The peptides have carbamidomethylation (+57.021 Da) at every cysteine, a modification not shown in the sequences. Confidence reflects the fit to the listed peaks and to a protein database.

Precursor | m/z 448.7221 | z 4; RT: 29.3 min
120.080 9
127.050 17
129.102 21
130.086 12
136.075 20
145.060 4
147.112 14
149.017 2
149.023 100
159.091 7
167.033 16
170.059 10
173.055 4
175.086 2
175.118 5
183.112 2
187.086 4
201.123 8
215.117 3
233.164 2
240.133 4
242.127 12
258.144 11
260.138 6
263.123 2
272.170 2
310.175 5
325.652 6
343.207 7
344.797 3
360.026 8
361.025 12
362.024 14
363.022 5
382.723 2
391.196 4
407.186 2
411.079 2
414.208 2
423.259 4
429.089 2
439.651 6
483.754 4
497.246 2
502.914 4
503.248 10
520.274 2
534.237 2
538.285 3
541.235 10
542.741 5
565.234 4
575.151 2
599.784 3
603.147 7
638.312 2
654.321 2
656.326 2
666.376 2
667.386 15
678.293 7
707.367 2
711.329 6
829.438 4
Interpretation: GDIGDRPDHYKDLYK, almost certain
Elemental formula: C79H118N22O26
Backbone bonds with an ion: 9 of 14
Source protein: Alpha-1,2-mannosyltransferase MNN2 (MNN2, P38069)
Location: 113-127
Neutral mass: 1790.859 Da
Order taken from the database: G1-D2, G4-D8
Assigned peaks:
| m/z | ion |
|---|---|
| 129.102 | y1-H2O |
| 136.075 | Imm-Y |
| 147.112 | y1 |
| 130.086 | y1-NH3 |
| 258.144 | a3 |
| 310.175 | y2 |
| 502.914 | y12^3 |
| 483.754 | y7^2 |
| 173.055 | b2 |
| 423.259 | y3 |
| 145.060 | a2 |
| 829.438 | y6 |
| 538.285 | y4 |
| 666.376 | y5 |
| 520.274 | y4-H2O |

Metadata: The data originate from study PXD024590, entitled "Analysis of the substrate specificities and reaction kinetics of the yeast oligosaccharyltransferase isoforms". The sample derives from Saccharomyces cerevisiae. The study compares the two isoforms of the yeast oligosaccharyltransferase complex, containing either Ost3p or Ost6p, purified from engineered strains that express only one isoform. Mass spectrometry of the purified complexes measured glycosylation site occupancy (after EndoH treatment) and site-specific glycan profiles on the complex glycoproteins Stt3p, Wbp1p and Ost1p. Kinetic assays with synthetic peptides and lipid-linked oligosaccharides were done separately by UPLC. Sample conditions: strain: BY4742 derivative; material: purified oligosaccharyltransferase complex; genotype: OST3 complex only (ost6 deletion, OST3 overexpression, OST4-1D4 tag); extract: tryptic peptides, EndoH deglycosylated. Enzyme: trypsin. Mass spectrometer Q Exactive, fragmentation HCD.